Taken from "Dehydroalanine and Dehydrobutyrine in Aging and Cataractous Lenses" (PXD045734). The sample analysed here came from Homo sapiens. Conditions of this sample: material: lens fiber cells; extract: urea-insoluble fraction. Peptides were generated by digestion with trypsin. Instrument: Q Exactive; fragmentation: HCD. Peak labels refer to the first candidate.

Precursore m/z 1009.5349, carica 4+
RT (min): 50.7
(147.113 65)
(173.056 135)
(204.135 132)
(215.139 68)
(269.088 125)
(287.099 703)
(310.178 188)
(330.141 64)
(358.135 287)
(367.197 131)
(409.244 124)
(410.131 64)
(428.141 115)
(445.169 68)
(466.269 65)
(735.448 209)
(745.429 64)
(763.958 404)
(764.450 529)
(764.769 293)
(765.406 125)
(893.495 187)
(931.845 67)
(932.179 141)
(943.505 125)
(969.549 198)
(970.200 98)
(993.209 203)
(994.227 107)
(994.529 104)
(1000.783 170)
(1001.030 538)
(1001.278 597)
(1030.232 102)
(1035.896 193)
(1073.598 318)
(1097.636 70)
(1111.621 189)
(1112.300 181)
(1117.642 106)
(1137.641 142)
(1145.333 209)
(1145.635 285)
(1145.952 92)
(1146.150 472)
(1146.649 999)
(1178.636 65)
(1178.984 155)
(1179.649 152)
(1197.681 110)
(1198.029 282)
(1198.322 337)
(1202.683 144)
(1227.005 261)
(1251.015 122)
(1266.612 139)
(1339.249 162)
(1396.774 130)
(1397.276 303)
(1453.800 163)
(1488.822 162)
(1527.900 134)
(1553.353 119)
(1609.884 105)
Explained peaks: y1 at 147.113; b2 at 173.056; b3-H2O at 269.088; b3 at 287.099; y2 at 310.178; a4 at 330.141; b4 at 358.135; y3 at 409.244; b5-NH3 at 428.141; b5 at 445.169; y12++ at 763.958; y6 at 765.406; y26+++ at 1035.896; y27+++ at 1073.598; y18++ at 1097.636; y19-NH3++ at 1137.641; y19++ at 1146.150; y19++ iso1 at 1146.649; y30+++ at 1178.636; y31+++ at 1197.681; y20++ at 1202.683; y22++ at 1339.249; y23++ at 1396.774; y23++ iso1 at 1397.276; y25++ at 1488.822; y26++ at 1553.353; y27++ at 1609.884
Rank 1: DGNASGTTLLEALDC[+57.0215]ILPPTRPTDK[+57.0215]PLRLPLQDVYK [long shot]; or DGNASGTTLLEALDC[+57.0215]ILPPTRPTD[+57.0215]KPLRLPLQDVYK [long shot]; or DGNASGTTLLEALDC[+57.0215]ILPPTRPTDKPLRLPLQD[+57.0215]VYK [long shot]; or DGNASGTTLLEALDC[+57.0215]ILPPTRPTDKPLRLPLQDVYK[+57.0215] [long shot]
Positional isomers that this scan does not fully resolve.
Precursor neutral mass: 4034.110 Da